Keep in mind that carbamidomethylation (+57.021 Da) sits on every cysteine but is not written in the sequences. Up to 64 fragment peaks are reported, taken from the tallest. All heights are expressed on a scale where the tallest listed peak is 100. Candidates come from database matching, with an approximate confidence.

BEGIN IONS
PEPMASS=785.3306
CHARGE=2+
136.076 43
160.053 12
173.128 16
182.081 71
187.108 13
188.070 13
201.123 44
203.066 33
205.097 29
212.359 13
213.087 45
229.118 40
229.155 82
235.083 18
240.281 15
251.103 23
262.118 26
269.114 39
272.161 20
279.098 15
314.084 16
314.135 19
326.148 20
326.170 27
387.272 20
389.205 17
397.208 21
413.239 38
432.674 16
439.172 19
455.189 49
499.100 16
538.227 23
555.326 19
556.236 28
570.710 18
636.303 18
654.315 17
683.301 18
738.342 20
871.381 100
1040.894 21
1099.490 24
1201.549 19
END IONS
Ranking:
1. TSHETSLDLDSDSY: 99%
Modified residues: none; Intensity explained: 36%; Backbone bonds with an ion: 7 of 13; Organism: Caenorhabditis elegans; Observed mass: 1568.647 Da; Stretches of unproven order: T1-H3, S6-D8, L9-D10, S11-D12
Explained peaks:
182.08  y1
269.11  y2
326.15  b3
455.19  b4
556.24  b5
871.38  b8
1099.49  b10
251.10  y2-18
538.23  b5-18
738.34  b7-18
136.08  immonium Y

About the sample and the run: The origin of the sample is Caenorhabditis elegans. Conditions of this sample: strain: syp-4::ha(ie29); gfp::cosa-1(meIs8); genotype: HA-tagged SYP-4, GFP-tagged COSA-1; material: meiotic nuclei from germline; time: young adult (48 hours after L1); medium: peptone-enriched nematode growth medium with E. coli OP50; treatment: bait: anti-HA antibody (SYP-4::HA); extract: anti-HA immunoprecipitation, in-gel digestion. The sample was digested using chymotrypsin.